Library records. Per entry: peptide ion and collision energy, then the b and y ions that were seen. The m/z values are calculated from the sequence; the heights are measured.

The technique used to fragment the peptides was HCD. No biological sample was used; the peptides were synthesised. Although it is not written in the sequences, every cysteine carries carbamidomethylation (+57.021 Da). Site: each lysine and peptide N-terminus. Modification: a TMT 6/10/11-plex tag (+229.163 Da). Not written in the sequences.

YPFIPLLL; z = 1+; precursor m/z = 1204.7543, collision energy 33
mz 245.186 intens 8 [y2]
mz 393.234 intens 89 [b1]
mz 455.323 intens 29 [y4]
mz 490.286 intens 12 [b2]
mz 637.355 intens 100 [b3]
mz 750.439 intens 96 [b4]
mz 812.528 intens 8 [y7]
mz 847.492 intens 6 [b5]
mz 960.576 intens 14 [b6]
mz 1073.660 intens 5 [b7]

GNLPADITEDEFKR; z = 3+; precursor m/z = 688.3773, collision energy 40
mz 175.119 intens 40 [y1]
mz 287.192 intens 19 [b1]
mz 340.226 intens 18 [y3^2]
mz 401.235 intens 79 [b2]
mz 404.748 intens 56 [y4^2]
mz 462.261 intens 19 [y5^2]
mz 514.319 intens 100 [b3]
mz 526.782 intens 4 [y6^2]
mz 577.306 intens 10 [y7^2]
mz 633.848 intens 37 [y8^2]
mz 679.445 intens 6 [y3]
mz 682.409 intens 17 [b5]
mz 775.407 intens 35 [y11^2]
mz 797.435 intens 91 [b6]
mz 808.488 intens 18 [y4]
mz 910.520 intens 8 [b7]
mz 923.515 intens 9 [y5]
mz 945.006 intens 11 [b13^2]
mz 1052.557 intens 6 [y6]
mz 1153.605 intens 14 [y7]
mz 1255.637 intens 9 [b10]
mz 1266.689 intens 7 [y8]
mz 1452.753 intens 5 [y10]
mz 1549.806 intens 15 [y11]

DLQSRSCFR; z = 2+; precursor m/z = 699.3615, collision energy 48
mz 175.119 intens 85 [y1]
mz 322.187 intens 17 [y2]
mz 345.197 intens 100 [b1]
mz 415.240 intens 7 [b5^2]
mz 458.281 intens 41 [b2]
mz 482.218 intens 10 [y3]
mz 527.267 intens 10 [y8^2]
mz 569.250 intens 22 [y4]
mz 586.340 intens 47 [b3]
mz 673.372 intens 12 [b4]

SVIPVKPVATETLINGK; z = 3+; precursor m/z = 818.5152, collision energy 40
mz 317.202 intens 34 [b1]
mz 376.276 intens 24 [y1]
mz 416.271 intens 70 [b2]
mz 433.297 intens 100 [y2]
mz 529.355 intens 69 [b3]
mz 541.871 intens 40 [b6^2]
mz 547.340 intens 8 [y3]
mz 590.397 intens 3 [b7^2]
mz 639.931 intens 16 [b8^2]
mz 660.424 intens 4 [y4]
mz 675.450 intens 11 [b9^2]
mz 725.476 intens 11 [b5]
mz 725.974 intens 6 [b10^2]
mz 773.508 intens 1 [y5]
mz 790.495 intens 16 [b11^2]
mz 841.019 intens 12 [b12^2]
mz 865.035 intens 1 [y12^2]
mz 874.556 intens 3 [y6]
mz 897.561 intens 6 [b13^2]
mz 963.095 intens 3 [y14^2]
mz 1082.734 intens 6 [b6]
mz 1104.646 intens 2 [y8]
mz 1175.683 intens 3 [y9]
mz 1371.804 intens 3 [y11]

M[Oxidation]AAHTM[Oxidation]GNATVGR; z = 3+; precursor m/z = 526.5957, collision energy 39
mz 175.119 intens 19 [y1]
mz 232.140 intens 13 [y2]
mz 328.673 intens 44 [b4^2]
mz 331.209 intens 15 [y3]
mz 337.683 intens 5 [y7^2]
mz 377.206 intens 7 [b1]
mz 379.197 intens 26 [b5^2]
mz 411.200 intens 2 [y8^2]
mz 432.257 intens 29 [y4]
mz 448.243 intens 18 [b2]
mz 452.715 intens 7 [b6^2]
mz 461.724 intens 6 [y9^2]
mz 503.294 intens 34 [y5]
mz 519.280 intens 53 [b3]
mz 530.254 intens 7 [y10^2]
mz 538.247 intens 7 [b8^2]
mz 573.765 intens 5 [b9^2]
mz 601.291 intens 10 [y12^2]
mz 617.337 intens 22 [y6]
mz 656.339 intens 12 [b4]
mz 674.358 intens 100 [y7]
mz 757.386 intens 68 [b5]
mz 821.393 intens 16 [y8]
mz 904.422 intens 2 [b6]
mz 922.441 intens 10 [y9]
mz 1059.500 intens 2 [y10]

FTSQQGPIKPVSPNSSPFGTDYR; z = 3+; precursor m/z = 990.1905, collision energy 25
mz 338.182 intens 69 [y2]
mz 377.239 intens 6 [b1]
mz 723.429 intens 100 [b9^2]
mz 821.490 intens 31 [b11^2]
mz 855.400 intens 6 [y7]
mz 865.006 intens 31 [b12^2]
mz 878.457 intens 12 [b6]
mz 940.989 intens 12 [y15^2]
mz 970.554 intens 6 [b14^2]
mz 975.510 intens 12 [b7]
mz 1046.057 intens 12 [y17^2]
mz 1057.586 intens 19 [b16^2]
mz 1074.568 intens 12 [y18^2]
mz 1088.594 intens 12 [b8]
mz 1240.559 intens 12 [y11]
mz 1246.143 intens 6 [y21^2]
mz 1296.666 intens 12 [y22^2]
mz 1316.195 intens 81 [b21^2]
mz 1327.591 intens 12 [y12]
mz 1397.726 intens 6 [b22^2]
mz 1523.713 intens 31 [y14]

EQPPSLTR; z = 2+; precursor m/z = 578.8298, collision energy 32
mz 175.119 intens 69 [y1]
mz 276.167 intens 5 [y2]
mz 359.213 intens 62 [b1]
mz 389.251 intens 3 [y3]
mz 476.283 intens 2 [y4]
mz 487.271 intens 100 [b2]
mz 573.336 intens 9 [y5]
mz 584.324 intens 9 [b3]
mz 670.388 intens 74 [y6]
mz 768.409 intens 26 [b5]
mz 798.447 intens 44 [y7]
mz 881.493 intens 31 [b6]
mz 982.541 intens 29 [b7]

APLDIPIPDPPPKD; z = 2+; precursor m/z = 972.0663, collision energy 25
mz 301.207 intens 5 [b1]
mz 588.355 intens 2 [y3]
mz 626.371 intens 14 [b4]
mz 685.408 intens 2 [y4]
mz 739.455 intens 16 [b5]
mz 782.461 intens 100 [y5]
mz 821.966 intens 3 [y13^2]
mz 905.548 intens 3 [b13^2]
mz 949.592 intens 9 [b7]
mz 994.541 intens 5 [y7]
mz 1161.672 intens 53 [b9]
mz 1204.677 intens 5 [y9]
mz 1317.762 intens 3 [y10]